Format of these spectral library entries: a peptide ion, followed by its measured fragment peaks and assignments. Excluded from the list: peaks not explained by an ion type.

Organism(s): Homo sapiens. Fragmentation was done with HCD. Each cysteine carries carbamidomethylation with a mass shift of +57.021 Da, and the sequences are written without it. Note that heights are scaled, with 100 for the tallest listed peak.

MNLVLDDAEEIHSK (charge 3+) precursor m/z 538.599
```text
- 578.778 / 100 <y10(2+)>
- 684.854 / 56 <y12(2+)>
- 246.091 / 56 <b2>
- 628.312 / 52 <y11(2+)>
- 129.102 / 44 <y1-18>
- 741.876 / 41 <y13(2+)>
- 1043.460 / 30 <y9>
- 1156.547 / 28 <y10>
- 185.165 / 26 <LV-28 internal>
- 359.174 / 24 <b3>
- 213.160 / 23 <LV internal>
- 522.237 / 17 <y9(2+)>
- 613.332 / 16 <y5>
- 928.431 / 16 <y8>
- 371.204 / 14 <y3>
- 813.409 / 14 <y7>
- 327.202 / 13 <NLV internal>
- 229.064 / 11 <b2-17>
- 234.145 / 11 <y2>
- 228.134 / 10 <NL internal>
- 484.288 / 10 <y4>
- 464.722 / 9 <y8(2+)>
- 569.773 / 9 <y10-18(2+)>
- 441.216 / 8 <b4-17>
- 733.361 / 8 <y13-17(2+)>
- 200.139 / 8 <NL-28 internal>
- 407.207 / 7 <y7(2+)>
- 532.924 / 7 <precursor-17(3+)>
- 458.244 / 7 <b4>
- 344.145 / 5 <LDD internal>
- 1255.616 / 5 <y11>
- 801.379 / 5 <b7>
- 229.119 / 4 <LD internal>
- 218.096 / 4 <a2>
- 362.685 / 4 <y6-18(2+)>
- 1025.453 / 3 <y9-18>
- 675.844 / 3 <y12-18(2+)>
- 724.361 / 3 <y6-18>
- 1138.531 / 3 <y10-18>
- 532.593 / 3 <precursor-18(3+)>
- 430.248 / 3 <a4>
```
Estimated confidence: very high, 99%

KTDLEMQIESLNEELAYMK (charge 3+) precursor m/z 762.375
```text
- 846.402 / 100 <b7>
- 997.466 / 66 <y8>
- 587.304 / 47 <b5>
- 512.255 / 42 <y4>
- 1197.581 / 41 <y10>
- 959.488 / 38 <b8>
- 754.381 / 37 <y6>
- 718.346 / 37 <b6>
- 441.219 / 34 <y3>
- 883.421 / 33 <y7>
- 625.338 / 28 <y5>
- 278.153 / 28 <y2>
- 147.113 / 26 <y1>
- 1157.554 / 25 <b10-18>
- 102.055 / 24 <Imm-E>
- 104.053 / 21 <Imm-M>
- 129.102 / 20 <y1-18>
- 1326.632 / 19 <y11>
- 260.107 / 19 <MQ internal>
- 1110.547 / 16 <y9>
- 1175.560 / 16 <b10>
- 1088.528 / 16 <b9>
- 243.134 / 16 <LE internal>
- 173.129 / 16 <SL-28 internal>
- 244.093 / 16 <NE internal>
- 980.442 / 14 <y8-17>
- 373.135 / 12 <NEE internal>
- 101.071 / 12 <Imm-Q>
- 829.377 / 12 <b7-17>
- 130.086 / 11 <y1-17>
- 1180.557 / 11 <y10-17>
- 828.391 / 10 <b7-18>
- 443.214 / 10 <EELA internal>
- 136.076 / 10 <Imm-Y>
- 201.124 / 9 <SL internal>
- 1288.643 / 9 <b11>
- 330.166 / 8 <TDL internal>
- 569.296 / 8 <b5-18>
- 486.219 / 8 <LNEE internal>
- 458.261 / 8 <b4>
```
Estimated confidence: very high, 99%

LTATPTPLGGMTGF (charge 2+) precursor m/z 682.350
```text
- 779.376 / 100 <y8>
- 223.108 / 70 <y2>
- 977.476 / 60 <y10>
- 166.087 / 53 <y1>
- 387.224 / 49 <b4>
- 324.156 / 44 <y3>
- 585.324 / 42 <b6>
- 567.314 / 32 <b6-18>
- 120.081 / 30 <Imm-F>
- 1141.596 / 24 <b12>
- 268.164 / 23 <b3-18>
- 1040.541 / 22 <b11>
- 215.140 / 19 <b2>
- 369.213 / 19 <b4-18>
- 569.239 / 18 <y6>
- 777.448 / 16 <b8-18>
- 1022.538 / 16 <b11-18>
- 1123.585 / 15 <b12-18>
- 795.461 / 14 <b8>
- 1180.598 / 14 <b13-18>
- 159.077 / 13 <TG internal>
- 1078.524 / 12 <y11>
- 359.229 / 12 <a4>
- 197.129 / 12 <b2-18>
- 959.468 / 12 <y10-18>
- 347.139 / 9 <GGMT internal>
- 551.227 / 6 <y6-18>
- 673.348 / 5 <precursor-18(2+)>
```
Estimated confidence: very high, 99%

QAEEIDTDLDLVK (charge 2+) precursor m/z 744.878
```text
- 735.869 / 100 <precursor-18(2+)>
- 918.480 / 82 <y8>
- 102.055 / 58 <Imm-E>
- 129.102 / 58 <y1-18>
- 147.113 / 47 <y1>
- 201.123 / 38 <ID-28 internal>
- 312.119 / 37 <b3-17>
- 1031.559 / 34 <y9>
- 441.161 / 28 <b4-17>
- 200.103 / 28 <b2>
- 803.454 / 25 <y7>
- 259.091 / 25 <EE internal>
- 241.081 / 24 <EE-18 internal>
- 101.071 / 23 <a1>
- 172.108 / 23 <a2>
- 183.077 / 20 <b2-17>
- 130.086 / 20 <y1-17>
- 1289.642 / 20 <y11>
- 229.119 / 19 <ID internal>
- 1160.611 / 18 <y10>
- 246.181 / 17 <y2>
- 215.140 / 16 <EI-28 internal>
- 440.176 / 15 <b4-18>
- 329.146 / 15 <b3>
- 359.265 / 14 <y3>
- 182.093 / 13 <b2-18>
- 243.133 / 13 <EI internal>
- 1112.472 / 12 <b10-18>
- 217.081 / 12 <DT internal>
- 587.383 / 10 <y5>
- 702.398 / 9 <y6>
```
Estimated confidence: very high, 99%